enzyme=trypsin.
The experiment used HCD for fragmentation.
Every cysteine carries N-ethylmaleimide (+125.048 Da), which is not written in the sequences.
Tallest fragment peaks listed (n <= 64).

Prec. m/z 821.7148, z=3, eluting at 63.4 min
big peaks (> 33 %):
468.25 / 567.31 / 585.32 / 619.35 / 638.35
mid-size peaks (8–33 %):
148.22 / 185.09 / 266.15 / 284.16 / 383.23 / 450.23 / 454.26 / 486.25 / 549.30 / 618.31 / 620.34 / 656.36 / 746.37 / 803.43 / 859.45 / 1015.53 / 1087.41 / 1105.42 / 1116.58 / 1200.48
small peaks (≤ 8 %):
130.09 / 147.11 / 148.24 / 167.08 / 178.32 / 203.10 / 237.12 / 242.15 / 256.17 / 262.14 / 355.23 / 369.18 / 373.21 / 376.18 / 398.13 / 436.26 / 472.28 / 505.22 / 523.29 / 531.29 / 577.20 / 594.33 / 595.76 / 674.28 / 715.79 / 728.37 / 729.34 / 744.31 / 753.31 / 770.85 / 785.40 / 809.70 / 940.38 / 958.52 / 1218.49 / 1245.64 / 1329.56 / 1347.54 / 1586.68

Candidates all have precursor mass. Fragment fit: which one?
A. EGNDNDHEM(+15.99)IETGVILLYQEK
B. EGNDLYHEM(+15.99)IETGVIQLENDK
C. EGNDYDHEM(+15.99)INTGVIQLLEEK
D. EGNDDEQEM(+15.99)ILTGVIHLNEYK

Option: B; peptide: EGNDLYHEM(+15.99)IETGVIQLENDK. How many b and y ions match? 1 for A, 16 for B, 2 for C and 1 for D.

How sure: 99%
Interpreted peaks:
m/z 147.11: y1
m/z 262.14: y2
m/z 376.18: y3
m/z 505.22: y4
m/z 618.31: y5
m/z 746.37: y6
m/z 859.45: y7
m/z 958.52: y8
m/z 1015.53: y9
m/z 1116.58: y10
m/z 1245.64: y11
m/z 1105.42: b9
m/z 1218.49: b10
m/z 1347.54: b11
m/z 674.28: b11(2+)
m/z 753.31: b13(2+)
m/z 130.09: y1-NH3
m/z 728.37: y6-H2O
m/z 729.34: y6-NH3
m/z 398.13: b4-H2O
m/z 940.38: b8-H2O
m/z 1087.41: b9-H2O
m/z 1200.48: b10-H2O
m/z 1329.56: b11-H2O
m/z 715.79: b12-H2O(2+)
m/z 744.31: b13-H2O(2+)
m/z 1586.68: b14-H2O
m/z 355.23: int. IQL
m/z 577.20: int. YHEM(+15.99)